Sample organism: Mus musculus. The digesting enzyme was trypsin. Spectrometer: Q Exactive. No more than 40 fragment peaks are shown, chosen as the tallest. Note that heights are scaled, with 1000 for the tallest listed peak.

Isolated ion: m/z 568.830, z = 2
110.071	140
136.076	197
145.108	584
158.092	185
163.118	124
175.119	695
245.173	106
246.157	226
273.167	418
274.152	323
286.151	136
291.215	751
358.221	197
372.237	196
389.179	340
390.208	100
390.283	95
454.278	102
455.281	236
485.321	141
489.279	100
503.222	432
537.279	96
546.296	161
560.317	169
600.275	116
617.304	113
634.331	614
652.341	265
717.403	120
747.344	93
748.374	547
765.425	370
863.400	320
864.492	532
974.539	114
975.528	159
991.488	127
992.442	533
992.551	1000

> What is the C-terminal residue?
That is arginine (R).

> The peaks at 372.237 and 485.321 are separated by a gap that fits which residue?
The step is 113.084; leucine or isoleucine (L/I) has residue mass 113.084 and matches it.

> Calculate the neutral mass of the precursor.
1135.645 Da. Working: subtract the proton mass 1.00728 from the m/z, then multiply by 2.

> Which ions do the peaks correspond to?
y1	175.119
y4	489.279
y5	652.341
y6	765.425
y7	864.492
b1	273.167
b2	372.237
b3	485.321
y1-NH3	158.092
y2-NH3	286.151
y5-H2O	634.331
b5-H2O	717.403
a1	245.173
precursor-NH3++	560.317
Imm-Y	136.076
intact tag	145.108

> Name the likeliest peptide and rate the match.
(itraq4)-QVIYSVQR (prob. 99%)

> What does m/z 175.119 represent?
m/z 175.119 is identified as y1, representing the last residue (R), charge 1+.

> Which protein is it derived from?
G-protein coupled receptor-associated protein LMBRD2 (Lmbrd2, Q8C561), residues 312 to 319.

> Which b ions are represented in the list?
b1, b2 and b3.